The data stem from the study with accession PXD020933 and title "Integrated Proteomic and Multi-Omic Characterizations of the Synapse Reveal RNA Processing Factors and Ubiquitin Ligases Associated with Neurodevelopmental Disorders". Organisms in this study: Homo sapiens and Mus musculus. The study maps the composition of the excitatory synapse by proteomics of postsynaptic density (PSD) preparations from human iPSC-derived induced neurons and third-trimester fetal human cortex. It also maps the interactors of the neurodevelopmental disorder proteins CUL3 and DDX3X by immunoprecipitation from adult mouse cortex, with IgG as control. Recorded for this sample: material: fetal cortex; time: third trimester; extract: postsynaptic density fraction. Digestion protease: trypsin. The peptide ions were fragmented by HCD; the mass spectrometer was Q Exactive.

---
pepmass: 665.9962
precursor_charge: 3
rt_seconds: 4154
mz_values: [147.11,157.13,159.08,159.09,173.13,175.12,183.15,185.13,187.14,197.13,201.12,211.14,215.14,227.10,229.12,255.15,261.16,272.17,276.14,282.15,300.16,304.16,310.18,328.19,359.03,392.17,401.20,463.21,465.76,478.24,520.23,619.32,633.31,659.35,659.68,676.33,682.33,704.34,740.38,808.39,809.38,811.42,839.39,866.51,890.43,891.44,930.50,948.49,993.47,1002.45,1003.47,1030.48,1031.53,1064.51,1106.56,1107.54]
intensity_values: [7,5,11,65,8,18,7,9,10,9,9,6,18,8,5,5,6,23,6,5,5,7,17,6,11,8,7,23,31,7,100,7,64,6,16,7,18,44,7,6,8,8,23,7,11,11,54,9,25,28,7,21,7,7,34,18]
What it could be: {"SATDPVGHEVIWALGAGC[Carbamidomethyl]R": 0.99}
Mods: carbamidomethylation on C18 | Formula: C86H134N26O27S | Calculated monoisotopic mass: 1994.9632 Da | Precursor mass error: +1.8 ppm | Bonds covered: 10 of 18 | Precursor neutral mass: 1994.967 Da | Residues whose order the peaks leave open: S1-A2, T3-D4, P5-V10, G17-C18
Fragment annotation:
  157.13 int AL-CO
  159.08 b2
  159.09 immonium W
  175.12 y1
  185.13 int AL
  197.13 int PV
  201.12 int EV-CO
  229.12 int EV
  392.17 y3
  463.21 y4
  520.23 y5
  619.32 int PVGHEV
  633.31 y6
  676.33 y12-NH3^2
  682.33 b13^2
  704.34 y7
  811.42 y15^2
  890.43 y8
  891.44 y8 isotope
  993.47 b10
  1106.56 b11